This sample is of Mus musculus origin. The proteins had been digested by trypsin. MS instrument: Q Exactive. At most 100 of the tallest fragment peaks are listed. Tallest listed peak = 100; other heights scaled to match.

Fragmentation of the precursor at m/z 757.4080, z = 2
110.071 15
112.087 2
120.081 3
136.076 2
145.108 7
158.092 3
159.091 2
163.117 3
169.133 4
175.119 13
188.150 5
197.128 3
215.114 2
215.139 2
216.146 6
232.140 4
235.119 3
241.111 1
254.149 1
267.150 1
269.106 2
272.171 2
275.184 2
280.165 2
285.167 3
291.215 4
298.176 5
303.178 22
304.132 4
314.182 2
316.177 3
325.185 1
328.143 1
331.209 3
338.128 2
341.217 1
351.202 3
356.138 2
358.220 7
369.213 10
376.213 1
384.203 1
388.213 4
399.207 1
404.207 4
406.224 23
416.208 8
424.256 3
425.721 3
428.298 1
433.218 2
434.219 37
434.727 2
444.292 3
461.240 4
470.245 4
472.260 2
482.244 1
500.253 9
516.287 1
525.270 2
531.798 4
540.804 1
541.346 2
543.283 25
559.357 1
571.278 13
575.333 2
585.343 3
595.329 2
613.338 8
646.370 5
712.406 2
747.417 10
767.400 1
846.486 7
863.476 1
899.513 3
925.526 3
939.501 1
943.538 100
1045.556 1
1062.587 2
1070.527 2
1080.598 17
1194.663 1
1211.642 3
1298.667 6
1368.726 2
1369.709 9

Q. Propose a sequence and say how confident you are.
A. {"[iTRAQ4plex]-ASMHPVTAMLVGR": "confident"}

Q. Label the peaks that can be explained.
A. 943.54 y(9)+ | 434.22 b(3)+ | 543.28 a(4)+ | 406.22 a(3)+ | 303.18 b(2)+ | 1080.60 y(10)+ | 110.07 immonium H | 175.12 y(1)+ | 571.28 b(4)+ | 747.42 y(7)+ | 369.21 PVTA internal | 500.25 PVTAM internal | 416.21 b(3)-H2O+ | 613.34 PVTAML internal | 846.49 y(8)+ | 145.11 intact tag | 1298.67 y(12)+ | 216.15 b(1)+ | 298.18 PVT internal | 188.15 a(1)+ | 646.37 y(6)+ | 169.13 PV-CO internal | 531.80 y(10)-H2O++ | 232.14 y(2)+ | 461.24 b(8)-H2O++ | 470.25 b(8)++ | 304.13 TAM internal | 444.29 y(4)+ | 158.09 y(1)-NH3+ | 285.17 b(2)-H2O+ | 197.13 PV internal | 235.12 HP internal | 425.72 b(7)-H2O++ | 925.53 y(9)-H2O+ | 331.21 y(3)+ | 1211.64 y(11)+ | 314.18 y(3)-NH3+ | 280.17 PVT-H2O internal | 575.33 y(5)+ | 275.18 a(2)+ | 215.11 y(2)-NH3+ | 338.13 SMH-H2O internal | 356.14 SMH internal | 269.11 MH internal | 1070.53 b(9)+ | 112.09 immonium R-NH3 | 434.73 b(7)++ | 1062.59 y(10)-H2O+ | 241.11 MH-CO internal | 767.40 b(6)+ | 540.80 y(10)++ | 384.20 b(6)++

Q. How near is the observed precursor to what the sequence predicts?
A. By calculation the m/z is 757.4086, which means an error of -0.8 ppm.

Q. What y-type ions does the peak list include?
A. y1, y2, y3, y4, y5, y6, y7, y8, y9, y10, y11 and y12.

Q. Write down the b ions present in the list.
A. b1, b2, b3, b4, b6, b7, b8 and b9.

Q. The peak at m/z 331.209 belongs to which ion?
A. That peak, m/z 331.209, is y(3)+: the last 3 residues (VGR), charge 1+.